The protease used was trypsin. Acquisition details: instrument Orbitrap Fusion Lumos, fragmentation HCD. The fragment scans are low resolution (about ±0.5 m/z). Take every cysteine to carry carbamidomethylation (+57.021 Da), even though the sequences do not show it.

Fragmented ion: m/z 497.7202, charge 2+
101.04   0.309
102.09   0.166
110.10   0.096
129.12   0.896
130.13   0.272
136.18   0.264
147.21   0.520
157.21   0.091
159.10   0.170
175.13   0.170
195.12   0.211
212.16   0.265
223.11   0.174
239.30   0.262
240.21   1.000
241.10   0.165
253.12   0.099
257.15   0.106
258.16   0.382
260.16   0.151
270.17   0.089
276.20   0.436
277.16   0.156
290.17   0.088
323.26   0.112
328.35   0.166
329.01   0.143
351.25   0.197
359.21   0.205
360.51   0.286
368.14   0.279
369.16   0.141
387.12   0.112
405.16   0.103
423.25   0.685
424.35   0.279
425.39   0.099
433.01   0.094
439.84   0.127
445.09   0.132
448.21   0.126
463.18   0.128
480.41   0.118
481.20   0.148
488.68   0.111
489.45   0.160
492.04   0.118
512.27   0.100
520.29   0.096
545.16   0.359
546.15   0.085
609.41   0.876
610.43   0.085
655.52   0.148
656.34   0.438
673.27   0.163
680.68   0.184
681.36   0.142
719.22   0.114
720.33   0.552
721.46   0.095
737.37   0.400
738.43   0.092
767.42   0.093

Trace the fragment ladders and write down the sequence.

Precursor m/z 497.7202, charge 2+, neutral mass 993.426 Da.

y-ion series, C-terminus onward, starting at 19.018 (water plus a proton):
y1 147.21: +128.19 = K/Q
y2 276.20: +128.99 = E
y3 423.25: +147.05 = a gap consistent with F, or M(+15.99)
y4 609.41: +186.16 = W
y5 737.37: +127.96 = K/Q
Interval from the last y ion to the full peptide (MH+): 257.06 = maybe A + W, or C(+57.02) + P, or E + K/Q, or R + T; order not shown

From these steps alone: <gap 257.06>(K/Q)W<gap 147.05>E(K/Q).

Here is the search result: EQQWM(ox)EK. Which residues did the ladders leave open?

Gap 257.06 -> EQ (257.101)
Gap 147.05 -> M(ox) (147.035)
Calculated mass 993.423 Da; observed 993.426 Da.

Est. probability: 99%
Peak identities: 129.12: y_1-H2O, 147.21: y_1, 159.10: Imm-W, 240.21: b_2-H2O, 258.16: b_2, 276.20: y_2, 368.14: b_3-H2O, 423.25: y_3, 488.68: precursor-H2O++, 609.41: y_4, 610.43: y_4 iso1, 737.37: y_5, 738.43: y_5 iso1